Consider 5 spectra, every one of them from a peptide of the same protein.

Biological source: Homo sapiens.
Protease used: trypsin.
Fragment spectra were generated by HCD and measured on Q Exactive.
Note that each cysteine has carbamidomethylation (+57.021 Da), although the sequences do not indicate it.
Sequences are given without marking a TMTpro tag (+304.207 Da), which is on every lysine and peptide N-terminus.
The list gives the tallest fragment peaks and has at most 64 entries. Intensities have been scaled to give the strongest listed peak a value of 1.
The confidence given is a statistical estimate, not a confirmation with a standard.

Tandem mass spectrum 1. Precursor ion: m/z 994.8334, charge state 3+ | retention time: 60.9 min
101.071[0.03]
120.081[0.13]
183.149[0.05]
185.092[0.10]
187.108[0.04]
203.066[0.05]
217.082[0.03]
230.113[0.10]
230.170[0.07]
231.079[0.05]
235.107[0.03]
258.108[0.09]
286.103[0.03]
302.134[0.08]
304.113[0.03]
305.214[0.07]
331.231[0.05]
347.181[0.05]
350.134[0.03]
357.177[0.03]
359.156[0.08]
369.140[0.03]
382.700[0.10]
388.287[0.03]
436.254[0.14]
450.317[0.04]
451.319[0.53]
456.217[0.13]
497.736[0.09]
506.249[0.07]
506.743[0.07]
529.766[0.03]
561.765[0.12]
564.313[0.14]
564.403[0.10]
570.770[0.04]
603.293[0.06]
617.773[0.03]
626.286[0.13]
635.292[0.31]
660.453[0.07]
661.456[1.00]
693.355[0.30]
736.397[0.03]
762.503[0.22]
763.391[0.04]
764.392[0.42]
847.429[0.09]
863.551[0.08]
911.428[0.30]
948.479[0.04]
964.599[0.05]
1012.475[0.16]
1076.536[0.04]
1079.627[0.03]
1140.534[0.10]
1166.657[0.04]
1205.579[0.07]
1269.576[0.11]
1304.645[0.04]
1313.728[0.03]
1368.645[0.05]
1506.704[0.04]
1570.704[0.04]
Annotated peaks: 451.319: y1 +K; 564.403: y2 +I; 661.456: y3 +P; 331.231: y3^2; 762.503: y4 +T; 863.551: y5 +T; 964.599: y6 +T; 1079.627: y7 +D; 1166.657: y8 +S; 1313.728: y9 +F; 436.254: b1 +M; 564.313: b2 +Q; 693.355: b3 +E; 764.392: b4 +A; 911.428: b5 +M(ox); 1012.475: b6 +T; 1140.534: b7 +Q; 1269.576: b8 +E; 1368.645: b9 +V; 1570.704: b11 +SD; 847.429: b5-64; 948.479: b6-64; 1076.536: b7-64; 1205.579: b8-64; 1304.645: b9-64; 1506.704: b11-64; 736.397: a4; 187.108: int VS; 203.066: int SD; 217.082: int DT; 230.113: int TQ; 235.107: int FS; 258.108: int QE; 286.103: int SDT-18; 302.134: int VSD; 304.113: int SDT; 350.134: int FSD; 357.177: int QEV; 359.156: int TQE; 101.071: imm(Q); 120.081: imm(F); 305.214: cleaved tag
Match: MQEAM(ox)TQEVSDVFSDTTTPIK
Reliability: 0.99

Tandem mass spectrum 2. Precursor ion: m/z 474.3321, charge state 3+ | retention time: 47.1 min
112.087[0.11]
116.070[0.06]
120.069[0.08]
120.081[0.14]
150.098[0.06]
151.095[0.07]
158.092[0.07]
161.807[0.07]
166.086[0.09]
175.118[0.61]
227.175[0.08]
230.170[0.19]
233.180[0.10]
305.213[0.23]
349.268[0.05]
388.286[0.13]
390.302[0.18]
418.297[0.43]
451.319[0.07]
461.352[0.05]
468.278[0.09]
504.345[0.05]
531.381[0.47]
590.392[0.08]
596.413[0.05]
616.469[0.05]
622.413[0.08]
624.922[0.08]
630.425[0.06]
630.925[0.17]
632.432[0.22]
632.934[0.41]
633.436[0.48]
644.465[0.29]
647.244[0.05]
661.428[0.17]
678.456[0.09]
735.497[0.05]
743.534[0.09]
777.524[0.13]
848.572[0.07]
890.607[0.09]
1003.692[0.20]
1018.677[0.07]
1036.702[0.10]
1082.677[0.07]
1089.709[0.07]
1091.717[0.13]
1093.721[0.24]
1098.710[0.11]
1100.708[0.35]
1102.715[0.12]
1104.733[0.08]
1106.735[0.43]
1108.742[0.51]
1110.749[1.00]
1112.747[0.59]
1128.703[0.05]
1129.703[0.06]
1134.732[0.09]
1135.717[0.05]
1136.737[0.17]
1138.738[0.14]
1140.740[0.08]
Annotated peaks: 175.118: y1 +R; 678.456: y3 +AK; 777.524: y4 +V; 890.607: y5 +L; 1003.692: y6 +L; 418.297: b1 +I; 531.381: b2 +L; 644.465: b3 +L; 743.534: b4 +V; 158.092: y1-17; 590.392: y2-17; 661.428: y3-17; 390.302: a1; 616.469: a3; 112.087: imm(R-17); 305.213: cleaved tag
Match: ILLVAKR
Reliability: 0.98

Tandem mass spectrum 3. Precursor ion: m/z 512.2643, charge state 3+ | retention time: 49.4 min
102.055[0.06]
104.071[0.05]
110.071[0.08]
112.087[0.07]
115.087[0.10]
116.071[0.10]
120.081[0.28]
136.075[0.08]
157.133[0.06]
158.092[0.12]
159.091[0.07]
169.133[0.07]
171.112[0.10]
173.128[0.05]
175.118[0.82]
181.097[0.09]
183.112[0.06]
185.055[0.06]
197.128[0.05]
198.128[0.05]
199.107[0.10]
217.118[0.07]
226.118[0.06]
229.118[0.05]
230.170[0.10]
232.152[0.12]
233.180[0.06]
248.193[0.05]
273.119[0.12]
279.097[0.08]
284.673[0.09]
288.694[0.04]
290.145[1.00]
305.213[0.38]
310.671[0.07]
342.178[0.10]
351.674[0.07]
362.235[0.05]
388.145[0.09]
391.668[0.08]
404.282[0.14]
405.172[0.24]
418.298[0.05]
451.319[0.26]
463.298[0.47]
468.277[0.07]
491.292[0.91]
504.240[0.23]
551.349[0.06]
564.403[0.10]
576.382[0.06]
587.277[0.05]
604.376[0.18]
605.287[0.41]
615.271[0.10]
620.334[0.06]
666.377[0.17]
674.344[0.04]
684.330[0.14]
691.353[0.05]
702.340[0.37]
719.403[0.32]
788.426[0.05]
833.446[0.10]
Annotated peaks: 175.118: y1 +R; 290.145: y2 +D; 405.172: y3 +D; 504.240: y4 +V; 605.287: y5 +T; 702.340: y6 +P; 351.674: y6^2; 491.292: b1 +W; 604.376: b2 +I; 719.403: b3 +D; 833.446: b4 +N; 158.092: y1-17; 273.119: y2-17; 388.145: y3-17; 587.277: y5-18; 684.330: y6-18; 463.298: a1; 576.382: a2; 171.112: int PT-28; 181.097: int PT-18; 199.107: int PT; 229.118: int ID; 112.087: imm(R-17); 159.091: imm(W); 305.213: cleaved tag
Match: WIDNPTVDDR
Reliability: 0.99

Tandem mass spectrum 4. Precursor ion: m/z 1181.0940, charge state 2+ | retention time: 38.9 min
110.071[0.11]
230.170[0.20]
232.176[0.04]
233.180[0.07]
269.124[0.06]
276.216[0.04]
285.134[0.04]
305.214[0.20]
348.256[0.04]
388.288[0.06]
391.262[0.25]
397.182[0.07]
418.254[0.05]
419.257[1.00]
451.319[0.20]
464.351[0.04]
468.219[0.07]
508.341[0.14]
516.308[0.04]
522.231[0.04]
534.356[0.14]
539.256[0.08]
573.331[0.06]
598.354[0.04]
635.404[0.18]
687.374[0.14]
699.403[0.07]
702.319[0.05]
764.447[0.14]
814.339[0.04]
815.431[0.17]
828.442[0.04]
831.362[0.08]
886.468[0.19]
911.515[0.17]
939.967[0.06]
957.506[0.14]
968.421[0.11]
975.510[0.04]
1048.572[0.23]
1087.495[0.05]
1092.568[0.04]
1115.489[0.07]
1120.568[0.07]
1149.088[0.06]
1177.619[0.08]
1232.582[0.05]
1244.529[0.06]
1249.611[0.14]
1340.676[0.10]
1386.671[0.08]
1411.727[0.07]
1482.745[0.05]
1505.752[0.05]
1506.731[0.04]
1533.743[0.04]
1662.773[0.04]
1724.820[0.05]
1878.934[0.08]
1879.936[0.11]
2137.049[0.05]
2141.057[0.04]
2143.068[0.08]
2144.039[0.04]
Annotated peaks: 451.319: y1 +K; 598.354: y2 +M(ox); 699.403: y3 +T; 828.442: y4 +E; 975.510: y5 +F; 419.257: b1 +N; 516.308: b2 +P; 573.331: b3 +G; 687.374: b4 +N; 815.431: b5 +Q; 886.468: b6 +A; 957.506: b7 +A; 1120.568: b8 +Y; 1249.611: b9 +E; 1386.671: b10 +H; 1533.743: b11 +F; 1662.773: b12 +E; 534.356: y2-64; 635.404: y3-64; 764.447: y4-64; 911.515: y5-64; 1048.572: y6-64; 1177.619: y7-64; 1340.676: y8-64; 1482.745: y10-64; 1878.934: y14-64; 1232.582: b9-17; 391.262: a1; 1092.568: a8; 1505.752: a11; 1149.088: prec-64^2; 269.124: int PGN; 285.134: int HF; 397.182: int PGNQ; 468.219: int PGNQA; 539.256: int PGNQAA; 110.071: imm(H); 305.214: cleaved tag; 1879.936: y14-64 iso1
Match: NPGNQAAYEHFETM(ox)K
Reliability: 0.99

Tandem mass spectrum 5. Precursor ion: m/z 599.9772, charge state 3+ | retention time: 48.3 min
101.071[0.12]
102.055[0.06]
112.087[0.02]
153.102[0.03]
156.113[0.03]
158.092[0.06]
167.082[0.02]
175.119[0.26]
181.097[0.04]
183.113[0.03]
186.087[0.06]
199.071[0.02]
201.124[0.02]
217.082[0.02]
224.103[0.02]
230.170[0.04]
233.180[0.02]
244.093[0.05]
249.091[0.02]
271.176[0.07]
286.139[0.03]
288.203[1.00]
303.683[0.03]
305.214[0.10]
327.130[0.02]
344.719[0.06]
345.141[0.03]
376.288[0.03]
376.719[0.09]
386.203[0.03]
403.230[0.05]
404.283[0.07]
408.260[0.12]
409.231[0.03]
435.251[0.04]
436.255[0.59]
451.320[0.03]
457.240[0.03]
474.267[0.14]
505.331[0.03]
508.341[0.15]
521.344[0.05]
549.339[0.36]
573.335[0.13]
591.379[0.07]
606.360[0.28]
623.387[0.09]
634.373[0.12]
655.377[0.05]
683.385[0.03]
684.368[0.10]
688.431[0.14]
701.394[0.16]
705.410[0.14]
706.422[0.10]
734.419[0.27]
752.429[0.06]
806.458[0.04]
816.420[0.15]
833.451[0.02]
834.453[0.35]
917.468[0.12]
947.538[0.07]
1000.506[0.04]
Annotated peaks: 175.119: y1 +R; 288.203: y2 +L; 403.230: y3 +D; 474.267: y4 +A; 573.335: y5 +V; 701.394: y6 +Q; 816.420: y7 +D; 917.468: y8 +T; 436.255: b1 +M; 549.339: b2 +L; 606.360: b3 +G; 734.419: b4 +Q; 158.092: y1-17; 271.176: y2-17; 386.203: y3-17; 457.240: y4-17; 683.385: y6-18; 684.368: y6-17; 1000.506: y9-64; 408.260: a1; 521.344: a2; 706.422: a4; 186.087: int GQ; 199.071: int TD-18; 217.082: int TD; 244.093: int DQ; 249.091: int M(ox)T; 286.139: int VAD; 327.130: int TDQ-18; 345.141: int TDQ; 101.071: imm(Q); 112.087: imm(R-17); 305.214: cleaved tag
Match: MLGQM(ox)TDQVADLR
Reliability: 0.99
Likely also present: VTEAEIVPM(ox)GK/3 at m/z 600.01, with 451.320: y1; 505.331: b2; 508.341: y2; 634.373: b3; 655.377: y3; 705.410: b4; 752.429: y4; 834.453: b5; 947.538: b6

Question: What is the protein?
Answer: Vinculin (VCL, P18206).

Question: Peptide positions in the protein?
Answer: MLGQMTDQVADLR (327-339), WIDNPTVDDR (503-512), MQEAMTQEVSDVFSDTTTPIK (587-607), NPGNQAAYEHFETMK (685-699), ILLVAKR (763-769).

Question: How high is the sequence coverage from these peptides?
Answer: Together they cover 66 out of 1134 residues (6%).